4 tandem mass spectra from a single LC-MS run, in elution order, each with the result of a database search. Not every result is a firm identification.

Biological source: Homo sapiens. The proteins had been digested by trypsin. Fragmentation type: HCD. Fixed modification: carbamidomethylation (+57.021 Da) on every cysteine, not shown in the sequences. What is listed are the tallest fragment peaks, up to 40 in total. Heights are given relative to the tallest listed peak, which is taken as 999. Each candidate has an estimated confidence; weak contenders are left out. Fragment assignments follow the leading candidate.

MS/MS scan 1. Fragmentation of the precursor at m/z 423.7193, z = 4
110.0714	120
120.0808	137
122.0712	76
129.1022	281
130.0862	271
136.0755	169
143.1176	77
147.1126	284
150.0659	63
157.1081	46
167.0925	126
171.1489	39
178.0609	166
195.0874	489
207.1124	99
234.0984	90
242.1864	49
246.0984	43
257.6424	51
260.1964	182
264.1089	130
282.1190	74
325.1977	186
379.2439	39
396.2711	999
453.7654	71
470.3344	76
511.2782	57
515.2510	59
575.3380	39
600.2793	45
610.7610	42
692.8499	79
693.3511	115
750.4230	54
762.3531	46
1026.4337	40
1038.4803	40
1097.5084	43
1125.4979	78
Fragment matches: y1 +K (147.1126) | y2 +L (260.1964) | y6 (750.4230) | y7^2 +R (453.7654) | y8^2 +N[Deamidated] (511.2782) | y11^2 +SFE (692.8499) | y1-18 (129.1022) | y1-17 (130.0862) | y2-18 (242.1864) | a2 (143.1176) | int GHS-18 (264.1089) | int GHS (282.1190) | imm(H) (110.0714) | imm(F) (120.0808) | imm(Y) (136.0755) | y11^2 iso1 (693.3511)
Best match: IGHSFEN[Deamidated]RPMYVLK
Estimated probability: 90%
Mods: deamidation on N7; Theoretical neutral mass: 1690.8501 Da; Cleavages seen: 6 of 13; From protein: Carboxypeptidase A4 (CPA4, Q9UI42); Stretches of unproven order: I1-H3, S4-E6, P9-V12

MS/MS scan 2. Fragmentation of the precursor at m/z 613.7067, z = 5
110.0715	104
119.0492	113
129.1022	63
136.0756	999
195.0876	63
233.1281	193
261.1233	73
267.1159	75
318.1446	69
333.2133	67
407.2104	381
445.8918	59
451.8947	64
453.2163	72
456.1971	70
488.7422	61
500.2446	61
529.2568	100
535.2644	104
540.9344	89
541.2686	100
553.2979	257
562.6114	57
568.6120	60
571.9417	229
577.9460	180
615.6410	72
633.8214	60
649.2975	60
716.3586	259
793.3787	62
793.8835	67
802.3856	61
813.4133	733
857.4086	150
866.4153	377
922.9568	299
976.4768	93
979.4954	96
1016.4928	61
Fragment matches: y3 +SVK (333.2133) | y5 +GY (553.2979) | y6 +Y (716.3586) | y7 +P (813.4133) | y7^2 (407.2104) | y8 +Y (976.4768) | y8^2 (488.7422) | b2 +HG (195.0876) | b4 +NF (456.1971) | b9 (1016.4928) | b11^2 +LH (633.8214) | b12^3 +S (451.8947) | b14^2 +YS (802.3856) | b14^3 (535.2644) | b15^2 +Q (866.4153) | b15^3 (577.9460) | b16^2 +L (922.9568) | b16^3 (615.6410) | b17^2 +L (979.4954) | y1-18 (129.1022) | b14-18^2 (793.3787) | b15-18^2 (857.4086) | int YP-28 (233.1281) | int YP (261.1233) | int PYG (318.1446) | imm(H) (110.0715) | imm(Y) (136.0756) | b14-18^2 iso1 (793.8835)
Best match: HGNFKGFIDLHSYSQLLMYPYGYSVK
Estimated probability: 99%
Mods: none; Theoretical neutral mass: 3063.4953 Da; Cleavages seen: 14 of 25; From protein: Carboxypeptidase A4 (CPA4, Q9UI42); Stretches of unproven order: H1-G2, N3-F4, K5-D9, L10-H11, Y13-S14, G22-Y23, S24-K26

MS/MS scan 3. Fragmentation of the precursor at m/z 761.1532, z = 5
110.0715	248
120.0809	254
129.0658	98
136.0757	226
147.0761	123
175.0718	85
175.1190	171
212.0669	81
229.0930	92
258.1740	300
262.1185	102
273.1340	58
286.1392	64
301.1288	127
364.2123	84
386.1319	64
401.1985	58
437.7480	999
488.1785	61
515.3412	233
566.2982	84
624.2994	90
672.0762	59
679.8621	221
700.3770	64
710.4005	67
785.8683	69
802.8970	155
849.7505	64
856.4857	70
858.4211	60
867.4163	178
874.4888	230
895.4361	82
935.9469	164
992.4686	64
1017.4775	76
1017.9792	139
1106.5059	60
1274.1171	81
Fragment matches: y1 +R (175.1190) | y4 +LAR (515.3412) | y4^2 (258.1740) | y6^2 +PD (364.2123) | y7 +F (874.4888) | y7^2 (437.7480) | y10^2 +AAD (566.2982) | y12^2 +NI (679.8621) | y14^2 +MD (802.8970) | y15^2 +E (867.4163) | y16^2 +H (935.9469) | y16^3 (624.2994) | y17^2 +Y (1017.4775) | y22^2 (1274.1171) | y22^3 (849.7505) | y23^3 +H (895.4361) | y26^3 +GAY (992.4686) | b2 +SS (175.0718) | y6-17 (710.4005) | y7-18 (856.4857) | b4-17 (386.1319) | a2 (147.0761) | int GA (129.0658) | int NN (229.0930) | int NF (262.1185) | int YH-28 (273.1340) | int YH (301.1288) | imm(H) (110.0715) | imm(F) (120.0809) | imm(Y) (136.0757) | y17^2 iso1 (1017.9792)
Best match: SSNNFNYGAYHSLEAIYHEMDNIAADFPDLARR
Estimated probability: 90%
Mods: none; Theoretical neutral mass: 3800.7278 Da; Cleavages seen: 14 of 32; From protein: Carboxypeptidase A4 (CPA4, Q9UI42); Stretches of unproven order: N3-Y7, G8-Y10, S12-I16, M20-D21, N22-I23, A24-D26, P28-D29, L30-R32

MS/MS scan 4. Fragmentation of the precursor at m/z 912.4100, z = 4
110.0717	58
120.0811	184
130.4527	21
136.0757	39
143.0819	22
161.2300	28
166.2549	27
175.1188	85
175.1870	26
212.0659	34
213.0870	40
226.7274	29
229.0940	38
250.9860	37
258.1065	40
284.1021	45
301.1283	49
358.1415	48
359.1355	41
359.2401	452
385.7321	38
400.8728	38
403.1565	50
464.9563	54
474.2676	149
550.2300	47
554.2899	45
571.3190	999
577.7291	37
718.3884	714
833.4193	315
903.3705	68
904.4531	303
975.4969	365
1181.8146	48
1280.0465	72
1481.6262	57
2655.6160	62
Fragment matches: y1 +R (175.1188) | y3 +LA (359.2401) | y4 +D (474.2676) | y5 +P (571.3190) | y6 +F (718.3884) | y7 +D (833.4193) | y8 +A (904.4531) | y9 +A (975.4969) | b4 (403.1565) | b5 +F (550.2300) | b22^2 (1280.0465) | y5-17 (554.2899) | int AA (143.0819) | int PD (213.0870) | int NN (229.0940) | int AAD (258.1065) | int YH (301.1283) | imm(H) (110.0717) | imm(F) (120.0811) | imm(Y) (136.0757)
Best match: SSNNFN[Deamidated]YGAYHSLEAIYHEMDNIAADFPDLAR
Estimated probability: 50%
Also possible: SSNNFNYGAYHSLEAIYHEMDN[Deamidated]IAADFPDLAR 35%
Same sequence; the site is what is uncertain.
From protein: Carboxypeptidase A4 (CPA4, Q9UI42)